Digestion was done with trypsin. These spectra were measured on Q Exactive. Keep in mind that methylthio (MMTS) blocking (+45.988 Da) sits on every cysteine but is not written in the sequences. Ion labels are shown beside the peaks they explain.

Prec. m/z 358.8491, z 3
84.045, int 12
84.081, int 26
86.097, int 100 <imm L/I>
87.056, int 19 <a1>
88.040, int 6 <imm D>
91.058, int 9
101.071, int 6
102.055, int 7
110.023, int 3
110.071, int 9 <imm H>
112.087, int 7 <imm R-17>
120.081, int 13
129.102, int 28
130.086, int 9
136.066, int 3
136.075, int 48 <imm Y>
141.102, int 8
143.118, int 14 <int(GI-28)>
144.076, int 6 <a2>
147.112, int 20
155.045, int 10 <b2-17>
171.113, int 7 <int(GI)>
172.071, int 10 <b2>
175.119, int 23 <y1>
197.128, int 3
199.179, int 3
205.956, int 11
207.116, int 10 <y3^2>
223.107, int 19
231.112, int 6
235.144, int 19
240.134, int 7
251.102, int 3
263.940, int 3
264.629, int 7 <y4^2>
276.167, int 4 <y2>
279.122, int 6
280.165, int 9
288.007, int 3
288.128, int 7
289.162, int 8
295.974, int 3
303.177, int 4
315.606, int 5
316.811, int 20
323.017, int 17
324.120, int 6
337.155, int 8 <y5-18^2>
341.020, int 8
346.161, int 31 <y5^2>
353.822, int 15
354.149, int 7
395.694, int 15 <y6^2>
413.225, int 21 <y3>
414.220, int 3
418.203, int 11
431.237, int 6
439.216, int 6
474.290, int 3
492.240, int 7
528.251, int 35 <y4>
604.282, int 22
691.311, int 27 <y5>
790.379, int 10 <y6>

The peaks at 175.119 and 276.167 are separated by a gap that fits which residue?
Delta = 101.048; match: threonine (T) (residue mass 101.048).

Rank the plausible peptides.
NGIVYDHTR (99%)

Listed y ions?
y1, y2, y3, y4, y5 and y6.

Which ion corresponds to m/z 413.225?
m/z 413.225 is assigned as y3, that is, the last 3 residues (HTR), charge 1+.

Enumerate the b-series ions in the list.
b2.

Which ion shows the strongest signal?
The ion imm L/I gives the peak at m/z 86.097; it corresponds to the immonium ion of leucine or isoleucine.